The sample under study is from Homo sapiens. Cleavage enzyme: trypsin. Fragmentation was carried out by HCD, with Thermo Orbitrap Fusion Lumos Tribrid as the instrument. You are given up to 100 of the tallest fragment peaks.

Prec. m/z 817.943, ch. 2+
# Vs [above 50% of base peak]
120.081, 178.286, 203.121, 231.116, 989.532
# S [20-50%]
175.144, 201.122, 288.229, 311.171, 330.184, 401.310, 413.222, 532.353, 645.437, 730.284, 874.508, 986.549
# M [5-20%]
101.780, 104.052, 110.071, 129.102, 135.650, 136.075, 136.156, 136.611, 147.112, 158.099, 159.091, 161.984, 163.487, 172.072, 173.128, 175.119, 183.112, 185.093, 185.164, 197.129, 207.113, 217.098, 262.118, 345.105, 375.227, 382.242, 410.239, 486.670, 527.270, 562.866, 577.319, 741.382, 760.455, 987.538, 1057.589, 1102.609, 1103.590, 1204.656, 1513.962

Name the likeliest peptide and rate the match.
MVVTFAPVNVTTEVK (99%)

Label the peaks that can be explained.
y1 at 147.112, y3 at 375.227, y5 at 577.319, y9 at 986.549, y10 at 1057.589, y11 at 1204.656, b2 at 231.116, b3 at 330.184, y1-H2O at 129.102, b4-H2O at 413.222, a2 at 203.121, int PVN at 311.171, int PVNV at 410.239, imm(M) at 104.052, imm(F) at 120.081

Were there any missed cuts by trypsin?
No missed cleavages.